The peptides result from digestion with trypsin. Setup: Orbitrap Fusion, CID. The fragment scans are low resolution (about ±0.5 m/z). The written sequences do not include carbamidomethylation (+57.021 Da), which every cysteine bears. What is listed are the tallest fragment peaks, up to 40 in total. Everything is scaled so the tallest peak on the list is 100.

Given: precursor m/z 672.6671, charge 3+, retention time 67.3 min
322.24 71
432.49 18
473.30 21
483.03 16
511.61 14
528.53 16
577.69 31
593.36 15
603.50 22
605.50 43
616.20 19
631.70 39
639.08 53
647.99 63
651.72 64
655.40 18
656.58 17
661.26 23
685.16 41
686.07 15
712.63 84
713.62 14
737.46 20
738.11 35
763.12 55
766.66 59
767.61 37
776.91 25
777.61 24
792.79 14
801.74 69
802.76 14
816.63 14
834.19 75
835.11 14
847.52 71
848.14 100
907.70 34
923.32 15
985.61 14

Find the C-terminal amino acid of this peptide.
That is arginine (R).

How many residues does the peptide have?
Residues: 17.

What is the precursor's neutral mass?
Mass (neutral) 2014.979 Da, computed as (m/z − 1.00728) × 3.

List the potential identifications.
DSFNEFAQLTSRFPNSR
Estimated probability: 99%

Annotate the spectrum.
473.30 y4
432.49 y7++
483.03 y8++
603.50 y10++
639.08 y11++
712.63 y12++
776.91 y13++
834.19 y14++
907.70 y15++
605.50 y15+++
593.36 b5
577.69 b10++
322.24 a3 or y8+++